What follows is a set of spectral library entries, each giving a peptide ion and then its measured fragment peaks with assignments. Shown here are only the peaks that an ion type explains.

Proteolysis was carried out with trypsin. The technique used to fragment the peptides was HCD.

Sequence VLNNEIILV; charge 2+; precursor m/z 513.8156
[118.09, 9995] "y1+"|[185.17, 3582] "a2+"|[199.18, 1743] "int(II-CO)"|[213.16, 2179] "b2+"|[227.18, 2095] "int(II)"|[228.13, 906] "int(LN)"
[229.09, 2358] "int(NN)"|[231.17, 9199] "y2+"|[244.09, 1748] "int(NE)"|[326.24, 620] "y3-H2O+"|[327.20, 1266] "b3+"|[339.17, 458] "int(NEI-H2O)"
[342.18, 762] "int(LNN)"|[357.18, 2739] "int(NEI)"|[358.14, 6108] "int(NNE)"|[424.22, 760] "b4-NH3+"|[441.25, 994] "b4+"|[470.26, 609] "int(NEII)"
[471.22, 6665] "int(LNNE)"|[542.29, 952] "a5+"|[553.26, 4275] "b5-NH3+"|[570.29, 10000] "b5+"|[655.38, 928] "a6+"|[666.35, 4084] "b6-NH3+"
[683.37, 4773] "b6+"|[779.43, 1137] "b7-NH3+"|[796.46, 716] "b7+"
Confidence in the match: secure

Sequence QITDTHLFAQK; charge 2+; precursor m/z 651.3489
[101.07, 2839] "a1+"|[110.07, 10000] "Imm-H"|[120.08, 4919] "Imm-F"|[129.10, 6025] "y1-H2O+"|[130.09, 3860] "y1-NH3+"|[147.11, 5396] "y1+"
[187.14, 762] "int(IT-CO)"|[197.13, 4543] "int(IT-H2O)"|[214.16, 6758] "a2+"|[215.14, 745] "int(IT)"|[217.08, 724] "int(TD)"|[221.10, 902] "int(TH-H2O)"
[223.16, 942] "int(HL-CO)"|[224.14, 1010] "b2-H2O+"|[239.11, 861] "int(TH)"|[242.15, 1246] "b2+"|[251.15, 1252] "int(HL)"|[257.16, 1046] "y2-H2O+"
[258.15, 2119] "y2-NH3+"|[275.17, 893] "y2+"|[339.66, 781] "b6-H2O++"|[346.21, 1487] "y3+"|[396.21, 792] "b7-H2O++"|[440.22, 1011] "b4-H2O+"
[493.28, 2561] "y4+"|[606.36, 1749] "y5+"|[642.34, 1564] "parent-H2O++"|[642.84, 1838] "parent-NH3++"|[678.32, 1084] "b6-H2O+"|[679.31, 1998] "b6-NH3+"
[743.42, 1305] "y6+"|[791.41, 945] "b7-H2O+"|[792.39, 1810] "b7-NH3+"|[844.47, 1370] "y7+"|[939.46, 1742] "b8-NH3+"|[959.50, 923] "y8+"
[1010.50, 1241] "b9-NH3+"|[1060.54, 4087] "y9+"
Confidence in the match: secure